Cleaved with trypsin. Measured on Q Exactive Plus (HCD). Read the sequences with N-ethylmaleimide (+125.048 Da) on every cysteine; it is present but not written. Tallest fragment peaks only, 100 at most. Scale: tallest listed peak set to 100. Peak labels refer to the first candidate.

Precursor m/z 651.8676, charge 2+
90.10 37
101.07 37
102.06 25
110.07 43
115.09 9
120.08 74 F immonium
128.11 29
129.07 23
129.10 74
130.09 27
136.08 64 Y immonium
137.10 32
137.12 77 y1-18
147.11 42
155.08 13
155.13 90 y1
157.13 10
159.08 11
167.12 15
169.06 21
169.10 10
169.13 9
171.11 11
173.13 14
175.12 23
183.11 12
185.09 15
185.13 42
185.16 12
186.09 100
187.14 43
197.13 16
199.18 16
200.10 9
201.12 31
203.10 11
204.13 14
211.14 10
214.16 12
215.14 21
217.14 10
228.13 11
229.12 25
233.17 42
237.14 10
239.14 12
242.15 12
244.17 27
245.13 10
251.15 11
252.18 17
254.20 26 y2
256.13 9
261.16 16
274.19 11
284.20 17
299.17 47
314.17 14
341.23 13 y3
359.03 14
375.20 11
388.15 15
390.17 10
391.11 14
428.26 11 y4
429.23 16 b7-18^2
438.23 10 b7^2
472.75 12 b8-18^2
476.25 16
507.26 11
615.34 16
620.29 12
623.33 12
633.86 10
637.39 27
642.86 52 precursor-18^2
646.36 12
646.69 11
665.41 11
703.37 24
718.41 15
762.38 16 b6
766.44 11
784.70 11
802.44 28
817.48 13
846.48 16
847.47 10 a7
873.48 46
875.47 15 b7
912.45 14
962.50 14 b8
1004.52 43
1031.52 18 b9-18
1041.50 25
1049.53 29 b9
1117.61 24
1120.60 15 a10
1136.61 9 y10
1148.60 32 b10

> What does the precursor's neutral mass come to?
1301.721 Da, calculated as (m/z − 1.00728) × 2.

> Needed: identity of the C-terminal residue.
Lysine, symbol K.

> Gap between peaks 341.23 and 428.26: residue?
Delta = 87.03; match: serine (S) (residue mass 87.03).

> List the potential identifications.
1. R(+10)YPSFTLSSVK(+8): fairly high

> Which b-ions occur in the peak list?
b6, b7, b8, b9 and b10.

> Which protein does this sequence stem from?
Nicalin (CG4972, Q8MZ34), residues 379 to 389 (other genes whose proteins hold it: 1).